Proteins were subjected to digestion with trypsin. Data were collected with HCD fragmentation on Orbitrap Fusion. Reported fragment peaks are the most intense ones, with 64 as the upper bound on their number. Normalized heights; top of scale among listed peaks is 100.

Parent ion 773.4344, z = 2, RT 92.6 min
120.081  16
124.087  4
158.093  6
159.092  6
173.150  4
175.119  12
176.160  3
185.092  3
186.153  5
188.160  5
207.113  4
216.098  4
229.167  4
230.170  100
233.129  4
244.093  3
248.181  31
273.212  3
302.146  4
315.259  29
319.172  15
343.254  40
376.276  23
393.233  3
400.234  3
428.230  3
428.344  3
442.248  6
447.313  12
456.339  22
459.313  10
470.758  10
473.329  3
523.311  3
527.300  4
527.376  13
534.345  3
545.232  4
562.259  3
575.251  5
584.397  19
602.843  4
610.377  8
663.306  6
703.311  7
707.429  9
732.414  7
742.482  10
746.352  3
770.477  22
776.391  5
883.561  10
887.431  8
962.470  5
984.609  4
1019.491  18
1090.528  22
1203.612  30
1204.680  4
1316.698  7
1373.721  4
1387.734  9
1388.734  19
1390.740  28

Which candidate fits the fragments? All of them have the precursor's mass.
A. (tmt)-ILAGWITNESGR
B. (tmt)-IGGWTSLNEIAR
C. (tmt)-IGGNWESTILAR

The answer is A.

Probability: 99%
Fragment matches: 158.09 y1-NH3, 159.09 immonium W, 175.12 y1, 216.10 int TN, 230.17 intact tag, 244.09 int NE, 302.15 y3-NH3, 315.26 a1, 319.17 y3, 343.25 b1, 428.23 int LAGW, 428.34 a2, 456.34 b2, 527.38 b3, 545.23 y5-NH3, 562.26 y5, 584.40 b4, 663.31 y6, 742.48 a5, 770.48 b5, 776.39 y7, 883.56 b6, 962.47 y8, 984.61 b7, 1019.49 y9, 1090.53 y10, 1203.61 y11